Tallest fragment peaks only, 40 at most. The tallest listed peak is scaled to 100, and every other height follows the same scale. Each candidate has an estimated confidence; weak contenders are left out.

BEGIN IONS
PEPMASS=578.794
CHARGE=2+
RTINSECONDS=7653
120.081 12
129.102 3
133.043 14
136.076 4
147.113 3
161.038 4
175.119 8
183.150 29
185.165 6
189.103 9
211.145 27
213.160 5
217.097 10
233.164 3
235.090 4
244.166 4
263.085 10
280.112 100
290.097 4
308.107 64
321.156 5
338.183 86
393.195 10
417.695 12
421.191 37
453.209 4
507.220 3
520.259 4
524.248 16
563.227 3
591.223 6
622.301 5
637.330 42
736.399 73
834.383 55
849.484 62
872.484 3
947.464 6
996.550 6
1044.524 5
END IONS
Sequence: C(cam)FIVIADYR 99%
Mods: carbamidomethylation on C1
Chemical formula: C53H81N13O14S
Theoretical neutral mass: 1155.5747 Da
Share of listed intensity explained: 74%
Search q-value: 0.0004
Precursor neutral mass: 1155.573 Da
Residues the ladder does not order: none
Explained peaks: 175.119 y1, 338.183 y2, 453.209 y3, 524.248 y4, 637.330 y5, 736.399 y6, 849.484 y7, 996.550 y8, 308.107 b2, 421.191 b3, 520.259 b4, 321.156 y2-NH3, 507.220 y4-NH3, 290.097 b2-H2O, 133.043 a1, 280.112 a2, 393.195 a3, 185.165 internal-IV-CO, 213.160 internal-IV, 120.081 Imm-F, 136.076 Imm-Y
Likely interfering peptide: IPIPDFC(cam)APK, 2+, precursor 579.30. Ions: 147.113 y1, 211.145 b2, 244.166 y2, 622.301 y5, 834.383 y7, 947.464 y8, 1044.524 y9

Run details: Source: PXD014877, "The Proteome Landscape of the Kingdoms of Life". The sample: organism: Gallus gallus; fraction: high-pH fraction 7. The digest was prepared with trypsin. Fragmentation was carried out by HCD, with Q Exactive as the instrument.